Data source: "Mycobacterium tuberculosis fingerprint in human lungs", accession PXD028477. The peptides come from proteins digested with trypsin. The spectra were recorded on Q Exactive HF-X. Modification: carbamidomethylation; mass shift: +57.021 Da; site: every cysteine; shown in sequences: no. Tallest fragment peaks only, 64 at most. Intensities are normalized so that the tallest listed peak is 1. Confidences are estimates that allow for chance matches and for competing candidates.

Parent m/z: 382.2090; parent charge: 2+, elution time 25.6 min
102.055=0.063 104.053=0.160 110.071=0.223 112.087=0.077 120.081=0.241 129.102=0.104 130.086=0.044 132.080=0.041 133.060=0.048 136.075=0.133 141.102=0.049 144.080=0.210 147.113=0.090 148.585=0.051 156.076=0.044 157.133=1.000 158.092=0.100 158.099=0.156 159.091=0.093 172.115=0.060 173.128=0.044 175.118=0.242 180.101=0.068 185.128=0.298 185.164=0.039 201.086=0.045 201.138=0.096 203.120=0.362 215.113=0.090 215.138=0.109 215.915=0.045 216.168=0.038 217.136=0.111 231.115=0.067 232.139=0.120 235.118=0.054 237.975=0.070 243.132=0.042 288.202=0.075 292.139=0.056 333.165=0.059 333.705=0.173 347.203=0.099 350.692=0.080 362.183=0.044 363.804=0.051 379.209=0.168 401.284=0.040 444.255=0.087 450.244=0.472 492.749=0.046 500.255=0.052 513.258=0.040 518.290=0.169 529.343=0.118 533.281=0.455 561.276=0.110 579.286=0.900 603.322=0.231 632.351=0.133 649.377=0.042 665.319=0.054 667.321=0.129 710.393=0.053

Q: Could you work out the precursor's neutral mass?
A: (m/z − 1.00728) × 2 = 762.403 Da.

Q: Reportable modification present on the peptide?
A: No, there is none to report.

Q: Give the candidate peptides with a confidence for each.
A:
- ALEAFGR - 98%

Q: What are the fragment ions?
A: y1 at 175.118; y2 at 232.139; y3 at 379.209; y4 at 450.244; y5 at 579.286; b2 at 185.128; y1-NH3 at 158.092; y2-NH3 at 215.113; y3-NH3 at 362.183; y5-H2O at 561.276; a2 at 157.133; internal-EA at 201.086; internal-LE-CO at 215.138; internal-LE at 243.132; imm. E at 102.055; imm. R-NH3 at 112.087; imm. F at 120.081